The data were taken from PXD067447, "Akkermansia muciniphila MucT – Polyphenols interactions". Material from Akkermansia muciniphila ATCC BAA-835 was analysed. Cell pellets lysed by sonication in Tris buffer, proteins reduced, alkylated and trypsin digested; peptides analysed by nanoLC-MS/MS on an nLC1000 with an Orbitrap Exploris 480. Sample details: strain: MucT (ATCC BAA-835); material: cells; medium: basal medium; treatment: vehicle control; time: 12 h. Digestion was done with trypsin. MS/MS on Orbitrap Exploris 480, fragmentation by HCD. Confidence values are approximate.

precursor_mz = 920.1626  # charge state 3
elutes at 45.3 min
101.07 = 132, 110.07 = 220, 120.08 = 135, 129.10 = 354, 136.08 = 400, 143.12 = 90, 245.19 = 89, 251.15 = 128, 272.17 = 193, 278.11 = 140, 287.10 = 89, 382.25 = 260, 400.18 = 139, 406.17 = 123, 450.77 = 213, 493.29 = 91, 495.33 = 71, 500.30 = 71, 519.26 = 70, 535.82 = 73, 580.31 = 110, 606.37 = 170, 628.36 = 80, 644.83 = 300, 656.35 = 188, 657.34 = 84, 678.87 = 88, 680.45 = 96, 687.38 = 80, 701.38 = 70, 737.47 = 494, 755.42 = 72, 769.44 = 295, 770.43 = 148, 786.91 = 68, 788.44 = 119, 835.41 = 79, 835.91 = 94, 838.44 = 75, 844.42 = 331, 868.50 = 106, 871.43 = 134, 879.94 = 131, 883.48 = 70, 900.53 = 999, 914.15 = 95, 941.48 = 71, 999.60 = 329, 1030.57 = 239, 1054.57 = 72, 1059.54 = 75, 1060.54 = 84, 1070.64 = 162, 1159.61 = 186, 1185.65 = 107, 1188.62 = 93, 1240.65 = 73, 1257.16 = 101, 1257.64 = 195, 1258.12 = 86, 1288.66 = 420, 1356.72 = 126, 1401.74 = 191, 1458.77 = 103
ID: YNQLLRIEEELGNDAVYGGKIHIL via the M+1 peak
Certainty: 90%
Also possible: nothing close
PTMs: none
Neutral mass: 2757.466 Da (M+1 peak)
Residues the ladder does not order: Y1-N2, Q3-R6, I7-E8, G19-K20
Ions assigned: imm Q at 101.07 | imm H at 110.07 | imm Y at 136.08 | y2 at 245.19 | IH internal at 251.15 | b2 at 278.11 | GND internal at 287.10 | y3 at 382.25 | LGND internal at 400.18 | y8++ at 450.77 | y4 at 495.33 | y9++ at 500.30 | y10++ at 535.82 | b9++ at 580.31 | b10++ at 644.83 | y13++ at 678.87 | y6 at 680.45 | b11++ at 701.38 | y7 at 737.47 | b6-H2O at 770.43 | b13++ at 786.91 | b6 at 788.44 | b14-H2O++ at 835.41 | b14-NH3++ at 835.91 | b14++ at 844.42 | b15-NH3++ at 871.43 | b15++ at 879.94 | y8 at 900.53 | parent-NH3+++ at 914.15 | y9 at 999.60 | b8 at 1030.57 | y19-H2O++ at 1054.57 | y10 at 1070.64 | b9 at 1159.61 | b21++ at 1188.62 | b10 at 1288.66 | y13 at 1356.72 | b11 at 1401.74 | b12 at 1458.77